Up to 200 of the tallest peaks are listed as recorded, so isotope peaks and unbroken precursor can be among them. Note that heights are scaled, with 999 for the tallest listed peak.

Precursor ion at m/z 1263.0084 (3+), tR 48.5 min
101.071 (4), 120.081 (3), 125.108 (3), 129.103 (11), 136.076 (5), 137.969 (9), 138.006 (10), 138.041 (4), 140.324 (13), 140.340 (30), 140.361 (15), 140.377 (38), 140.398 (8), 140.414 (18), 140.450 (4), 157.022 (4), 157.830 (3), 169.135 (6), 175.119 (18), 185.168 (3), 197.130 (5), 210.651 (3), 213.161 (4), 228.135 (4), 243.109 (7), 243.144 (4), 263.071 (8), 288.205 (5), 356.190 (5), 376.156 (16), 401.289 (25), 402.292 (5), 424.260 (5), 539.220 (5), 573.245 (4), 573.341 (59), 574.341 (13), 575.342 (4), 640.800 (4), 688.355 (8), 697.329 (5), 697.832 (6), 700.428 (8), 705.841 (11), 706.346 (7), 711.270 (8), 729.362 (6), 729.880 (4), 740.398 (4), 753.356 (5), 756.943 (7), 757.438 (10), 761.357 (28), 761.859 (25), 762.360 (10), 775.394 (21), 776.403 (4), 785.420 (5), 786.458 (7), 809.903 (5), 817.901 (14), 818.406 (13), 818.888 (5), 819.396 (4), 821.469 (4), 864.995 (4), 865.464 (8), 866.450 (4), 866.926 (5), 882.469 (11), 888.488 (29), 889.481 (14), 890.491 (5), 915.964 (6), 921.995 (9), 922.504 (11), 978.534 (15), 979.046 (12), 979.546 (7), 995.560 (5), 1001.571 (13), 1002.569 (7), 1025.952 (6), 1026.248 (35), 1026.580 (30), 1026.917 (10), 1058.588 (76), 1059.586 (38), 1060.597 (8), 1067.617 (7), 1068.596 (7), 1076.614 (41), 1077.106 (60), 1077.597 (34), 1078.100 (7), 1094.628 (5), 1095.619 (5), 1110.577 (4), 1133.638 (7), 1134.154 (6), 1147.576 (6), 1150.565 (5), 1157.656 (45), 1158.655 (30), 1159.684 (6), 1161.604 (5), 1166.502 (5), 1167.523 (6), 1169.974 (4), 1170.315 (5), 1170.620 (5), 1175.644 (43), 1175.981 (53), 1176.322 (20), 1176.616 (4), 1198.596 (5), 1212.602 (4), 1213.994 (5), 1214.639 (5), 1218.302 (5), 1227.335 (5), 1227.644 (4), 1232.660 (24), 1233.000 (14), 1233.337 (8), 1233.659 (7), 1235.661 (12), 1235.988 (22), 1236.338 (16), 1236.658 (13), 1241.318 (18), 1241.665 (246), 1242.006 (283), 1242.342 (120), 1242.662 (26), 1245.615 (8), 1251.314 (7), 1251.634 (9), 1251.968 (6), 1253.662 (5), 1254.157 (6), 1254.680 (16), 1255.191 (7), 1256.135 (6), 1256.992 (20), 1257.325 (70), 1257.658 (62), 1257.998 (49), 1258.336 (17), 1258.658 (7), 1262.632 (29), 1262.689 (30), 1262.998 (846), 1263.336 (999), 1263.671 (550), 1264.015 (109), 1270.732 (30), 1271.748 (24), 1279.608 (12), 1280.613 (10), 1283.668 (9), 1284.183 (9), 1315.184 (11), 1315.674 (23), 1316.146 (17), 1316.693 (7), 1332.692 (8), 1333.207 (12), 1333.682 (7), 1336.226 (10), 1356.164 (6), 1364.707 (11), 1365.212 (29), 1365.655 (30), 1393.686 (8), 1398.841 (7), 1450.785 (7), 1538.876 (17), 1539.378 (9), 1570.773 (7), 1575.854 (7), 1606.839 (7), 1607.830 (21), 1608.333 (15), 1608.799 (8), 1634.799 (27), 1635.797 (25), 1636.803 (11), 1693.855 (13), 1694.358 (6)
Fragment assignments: imm Q = 101.071, imm Y = 136.076, internal PV-CO = 169.135, y1+ = 175.119, internal VI-CO = 185.168, internal PV = 197.130, internal VI = 213.161, internal IN = 228.135, internal NQ = 243.109, b2+ = 263.071, y2+ = 288.205, b3+ = 376.156, y3+ = 401.289, y3+ isotope = 402.292, internal PVIN = 424.260, b4+ = 539.220, y5+ = 573.341, y5+ isotope = 574.341, y5+ 2nd isotope = 575.342, y6+ = 688.355, b12++ = 697.329, b12++ isotope = 697.832, b6+ = 711.270, y14++ = 757.438, b13++ = 761.357, b13++ isotope = 761.859, b13++ 2nd isotope = 762.360, y7+ = 775.394, y7+ isotope = 776.403, b14++ = 817.901, b14++ isotope = 818.406, y16++ = 865.464, y8+ = 888.488, b16++ = 915.964, y17++ = 922.504, y9+ = 1001.571, y9+ isotope = 1002.569, y10+ = 1058.588, y10+ isotope = 1059.586, y10+ 2nd isotope = 1060.597, y20-NH3++ = 1068.596, y20++ = 1077.106, y21++ = 1133.638, y11+ = 1157.656, y11+ isotope = 1158.655, y32+++ = 1175.644, y32+++ isotope = 1175.981, y32+++ 2nd isotope = 1176.322, y33+++ = 1213.994, p-CH4SO+++ = 1241.665, p-CH4SO+++ isotope = 1242.006, p-CH4SO+++ 2nd isotope = 1242.342, y23++ = 1254.680, y23++ isotope = 1255.191, p-H2O+++ = 1256.992, p-NH3+++ = 1257.325, p-NH3+++ isotope = 1257.658, p-NH3+++ 2nd isotope = 1257.998, p-NH3+++ 3rd isotope = 1258.336, p+++ = 1262.998, p+++ isotope = 1263.336, p+++ 2nd isotope = 1263.671, p+++ 3rd isotope = 1264.015, y12+ = 1270.732, b11+ = 1279.608, b11+ isotope = 1280.613, b23++ = 1315.674, b24++ = 1365.212, y13+ = 1398.841, y28++ = 1538.876, y28++ isotope = 1539.378, b29++ = 1607.830, b29++ isotope = 1608.333, b14+ = 1634.799, b14+ isotope = 1635.797, b14+ 2nd isotope = 1636.803, b31++ = 1693.855, b31++ isotope = 1694.358
Best hit: M[Oxidation]DLYGDGREIINQLPVINSEN[Deamidated]KLVGILSDGDILR (prob. 0.60); else M[Oxidation]DLYGDGREIINQLPVIN[Deamidated]SENKLVGILSDGDILR (prob. 0.25); else something else (prob. 0.15)
From protein: Conserved hypothetical archaeal protein with 2 CBS domains (MMP0407, Q6M064)
Position in protein: 98-131
Observed mass: 3786.003 Da

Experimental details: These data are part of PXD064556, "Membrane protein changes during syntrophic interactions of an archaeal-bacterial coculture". Species listed for the study: Nitratidesulfovibrio vulgaris str. Hildenborough and Methanococcus maripaludis S2. Recorded for this sample: treatment: monoculture; material: whole cells; medium: CCMA medium, anaerobic, 37 °C; time: stationary phase. The proteins underwent trypsin digestion. MS2 spectra: HCD, acquired on Orbitrap Exploris 480.